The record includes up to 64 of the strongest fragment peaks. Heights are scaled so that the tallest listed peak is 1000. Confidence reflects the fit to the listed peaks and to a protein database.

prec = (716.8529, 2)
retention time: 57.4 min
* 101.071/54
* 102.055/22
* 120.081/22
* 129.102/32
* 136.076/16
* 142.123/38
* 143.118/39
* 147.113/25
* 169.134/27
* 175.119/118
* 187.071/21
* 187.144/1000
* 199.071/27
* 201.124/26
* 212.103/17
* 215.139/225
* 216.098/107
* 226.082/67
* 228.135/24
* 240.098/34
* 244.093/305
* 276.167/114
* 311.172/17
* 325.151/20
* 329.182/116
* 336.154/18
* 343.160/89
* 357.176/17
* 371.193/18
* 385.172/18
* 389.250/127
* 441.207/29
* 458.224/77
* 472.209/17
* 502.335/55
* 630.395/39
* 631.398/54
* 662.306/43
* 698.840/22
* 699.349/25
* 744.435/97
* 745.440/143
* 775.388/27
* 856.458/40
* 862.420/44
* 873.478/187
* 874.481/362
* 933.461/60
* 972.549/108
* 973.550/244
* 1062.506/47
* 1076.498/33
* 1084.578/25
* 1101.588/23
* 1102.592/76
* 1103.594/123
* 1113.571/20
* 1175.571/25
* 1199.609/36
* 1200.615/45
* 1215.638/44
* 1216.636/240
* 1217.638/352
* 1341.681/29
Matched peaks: 175.119 [y1]; 662.306 [y6]; 775.388 [y7]; 862.420 [y8]; 933.461 [y9]; 1062.506 [y10]; 1175.571 [y11]; 371.193 [b3]; 458.224 [y9-H2O(2+)]; 240.098 [b2-H2O]; 101.071 [imm(Q)]; 102.055 [imm(E)]
Top hit: (+42.01)-QSLEASLAETEGR [0.40]

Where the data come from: Sample from Mus musculus. Digestion enzyme: trypsin. Dissociation method: HCD.